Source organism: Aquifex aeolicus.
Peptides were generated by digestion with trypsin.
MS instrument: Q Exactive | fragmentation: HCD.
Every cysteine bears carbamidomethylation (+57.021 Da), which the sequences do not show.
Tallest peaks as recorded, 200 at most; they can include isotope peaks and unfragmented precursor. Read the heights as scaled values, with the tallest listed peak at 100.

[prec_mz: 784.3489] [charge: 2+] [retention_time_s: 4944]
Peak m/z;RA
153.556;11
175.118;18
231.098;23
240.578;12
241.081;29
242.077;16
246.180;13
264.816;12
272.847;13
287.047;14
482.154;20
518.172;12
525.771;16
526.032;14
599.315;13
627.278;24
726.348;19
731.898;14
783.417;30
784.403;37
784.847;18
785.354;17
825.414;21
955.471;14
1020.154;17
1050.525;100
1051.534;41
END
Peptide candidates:
#1 EEGSDPGAVVYEGMK: 90%
Molecular formula: C66H102N16O26S
Monoisotopic mass: 1566.6872 Da
Precursor mass error: -2.5 ppm
Bond coverage: 4 of 14
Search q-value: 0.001
Protein match: Signal recognition particle receptor FtsY (ftsY, O67066)
Position in protein: 322-336
Organism: Aquifex aeolicus
Measured neutral mass: 1566.683 Da
Annotation:
627.278,y5
726.348,y6
825.414,y7
1050.525,y10
525.771,y10²⁺
518.172,b5
241.081,b2-H2O
231.098,a2
1051.534,y10 isotope